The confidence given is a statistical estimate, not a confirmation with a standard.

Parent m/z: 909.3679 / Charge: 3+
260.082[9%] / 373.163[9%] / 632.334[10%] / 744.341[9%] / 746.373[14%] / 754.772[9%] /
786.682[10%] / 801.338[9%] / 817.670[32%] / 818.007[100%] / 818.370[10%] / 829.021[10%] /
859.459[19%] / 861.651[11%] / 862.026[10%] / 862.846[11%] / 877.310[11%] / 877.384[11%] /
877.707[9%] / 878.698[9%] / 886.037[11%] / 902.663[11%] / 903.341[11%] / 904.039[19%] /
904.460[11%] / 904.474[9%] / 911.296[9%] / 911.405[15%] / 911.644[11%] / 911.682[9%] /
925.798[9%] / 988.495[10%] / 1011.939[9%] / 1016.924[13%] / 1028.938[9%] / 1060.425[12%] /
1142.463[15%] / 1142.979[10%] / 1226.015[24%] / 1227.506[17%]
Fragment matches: y6 at 632.334, y7 at 746.373, y8 at 859.459, y9 at 988.495, y18(2+) at 1016.924, y19(2+) at 1060.425, y22(2+) at 1226.015, y22(3+) at 817.670, b17-17(2+) at 925.798, b24-98(2+) at 1227.506
Plausible peptides: {"GSMPAYSGNNM[+15.9949]DKS[+79.9663]DSELNSEVAAR": 0.45, "GSMPAYSGNNM[+15.9949]DKSDS[+79.9663]ELNSEVAAR": 0.40, "something else": 0.15}
The peaks do not settle the modification site.
Source protein: Plasma membrane ascorbate-dependent reductase CYBRD1 (CYBRD1, Q53TN4) | Species: Homo sapiens

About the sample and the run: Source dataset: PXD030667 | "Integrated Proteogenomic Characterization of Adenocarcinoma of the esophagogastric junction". The sample under study is from Homo sapiens. Enzyme: trypsin. Tandem mass spectra were obtained on autoflex.